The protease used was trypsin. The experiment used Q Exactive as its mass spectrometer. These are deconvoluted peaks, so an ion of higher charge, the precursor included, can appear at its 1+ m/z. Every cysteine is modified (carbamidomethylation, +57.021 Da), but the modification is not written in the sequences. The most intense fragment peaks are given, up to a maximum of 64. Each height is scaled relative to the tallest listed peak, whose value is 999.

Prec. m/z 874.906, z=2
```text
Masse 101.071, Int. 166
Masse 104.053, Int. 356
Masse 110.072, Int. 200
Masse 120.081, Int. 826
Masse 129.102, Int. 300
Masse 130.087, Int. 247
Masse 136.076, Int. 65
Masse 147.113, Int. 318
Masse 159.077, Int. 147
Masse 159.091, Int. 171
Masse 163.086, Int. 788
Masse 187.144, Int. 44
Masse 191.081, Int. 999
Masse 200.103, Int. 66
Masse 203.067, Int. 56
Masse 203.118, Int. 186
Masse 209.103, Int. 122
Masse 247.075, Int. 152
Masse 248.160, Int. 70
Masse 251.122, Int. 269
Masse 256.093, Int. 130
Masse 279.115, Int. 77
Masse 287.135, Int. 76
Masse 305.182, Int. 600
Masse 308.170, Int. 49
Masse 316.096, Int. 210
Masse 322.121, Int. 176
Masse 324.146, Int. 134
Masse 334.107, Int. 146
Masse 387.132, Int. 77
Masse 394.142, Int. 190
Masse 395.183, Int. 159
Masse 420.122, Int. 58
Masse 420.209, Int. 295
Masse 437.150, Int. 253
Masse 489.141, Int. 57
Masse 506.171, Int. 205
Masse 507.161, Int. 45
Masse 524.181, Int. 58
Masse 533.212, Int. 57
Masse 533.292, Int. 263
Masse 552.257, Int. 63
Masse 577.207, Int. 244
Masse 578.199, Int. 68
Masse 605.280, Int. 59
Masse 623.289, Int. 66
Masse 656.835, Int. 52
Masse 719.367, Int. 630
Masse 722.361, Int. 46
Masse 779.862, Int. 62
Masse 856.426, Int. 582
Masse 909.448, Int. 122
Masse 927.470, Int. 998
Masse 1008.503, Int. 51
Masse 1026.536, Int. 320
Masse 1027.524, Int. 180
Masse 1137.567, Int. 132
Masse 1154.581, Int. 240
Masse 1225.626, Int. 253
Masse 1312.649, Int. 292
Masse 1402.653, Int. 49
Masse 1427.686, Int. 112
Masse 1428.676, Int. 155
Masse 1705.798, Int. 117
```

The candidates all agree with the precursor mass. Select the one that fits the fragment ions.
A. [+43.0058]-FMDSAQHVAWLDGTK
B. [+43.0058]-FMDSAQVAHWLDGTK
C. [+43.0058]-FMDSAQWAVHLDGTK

[+43.0058]-FMDSAQVAHWLDGTK (B). The b and y ion matches total 17 for A, 19 for B and 16 for C.

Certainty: 90%
Ions assigned: 101.071 Imm-Q; 104.053 Imm-M; 110.072 Imm-H; 120.081 Imm-F; 129.102 y1-H2O; 130.087 y1-NH3; 147.113 y1; 159.077 int(SA); 159.091 Imm-W; 163.086 a1; 191.081 b1; 200.103 int(AQ); 203.067 int(DS); 209.103 int(AH); 247.075 int(MD); 248.160 y2; 287.135 int(SAQ); 305.182 y3; 308.170 int(VAH); 316.096 int(MDS-H2O); 322.121 b2; 324.146 int(HW); 334.107 int(MDS); 395.183 int(AHW); 420.209 y4; 437.150 b3; 506.171 b4-H2O; 524.181 b4; 533.292 y5; 552.257 int(HWLD); 577.207 b5-H2O; 656.835 y12²⁺; 719.367 y6; 779.862 y14²⁺; 856.426 y7; 909.448 y8-H2O; 927.470 y8; 1026.536 y9; 1137.567 y10-NH3; 1154.581 y10; 1225.626 y11; 1312.649 y12; 1427.686 y13